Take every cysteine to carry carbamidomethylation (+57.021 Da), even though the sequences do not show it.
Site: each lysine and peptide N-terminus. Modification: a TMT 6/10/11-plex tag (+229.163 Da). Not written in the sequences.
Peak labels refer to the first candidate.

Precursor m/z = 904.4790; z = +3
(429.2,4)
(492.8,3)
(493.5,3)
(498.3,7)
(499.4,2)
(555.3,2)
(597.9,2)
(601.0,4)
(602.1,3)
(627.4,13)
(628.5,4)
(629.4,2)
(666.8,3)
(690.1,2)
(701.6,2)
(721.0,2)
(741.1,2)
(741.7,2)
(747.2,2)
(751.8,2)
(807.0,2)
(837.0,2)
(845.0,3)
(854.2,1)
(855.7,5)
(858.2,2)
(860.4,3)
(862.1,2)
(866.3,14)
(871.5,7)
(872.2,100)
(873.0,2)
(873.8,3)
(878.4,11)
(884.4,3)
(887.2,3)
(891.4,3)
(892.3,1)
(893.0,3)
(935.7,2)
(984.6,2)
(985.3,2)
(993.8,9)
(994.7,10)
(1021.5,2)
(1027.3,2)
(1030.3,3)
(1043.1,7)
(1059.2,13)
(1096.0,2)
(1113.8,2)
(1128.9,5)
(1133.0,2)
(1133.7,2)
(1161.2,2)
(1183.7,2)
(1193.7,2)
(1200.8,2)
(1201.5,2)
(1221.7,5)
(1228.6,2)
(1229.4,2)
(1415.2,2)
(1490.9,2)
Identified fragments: b(2) = 429.2 | y(5)(2+) = 492.8 | b(3)-98 = 498.3 | b(3)-98 13C = 499.4 | y(7)(2+) = 601.0 | y(4) = 627.4 | y(4) 13C = 628.5 | p-98(3+) = 872.2 | y(5) = 984.6 | y(17)(2+) = 1030.3 | y(20)-98(2+) = 1128.9
ID: QAS[Phospho]GPSSSGAATTVSEKPGPK
Posterior probability: 0.35
Alternative assignments: QASGPS[Phospho]SSGAATTVSEKPGPK (0.15); QASGPSS[Phospho]SGAATTVSEKPGPK (0.15); QASGPSSS[Phospho]GAATTVSEKPGPK (0.10)

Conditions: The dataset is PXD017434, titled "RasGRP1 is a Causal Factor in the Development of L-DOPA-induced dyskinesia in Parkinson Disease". The sample comes from Mus musculus. Sample conditions: material: striatum; treatment: L-DOPA; extract: phosphopeptide enrichment (Fe-NTA). Protein digestion was performed with trypsin. MS instrument: Orbitrap Fusion | fragmentation: CID. Expect fragment mass errors of up to 0.5 m/z.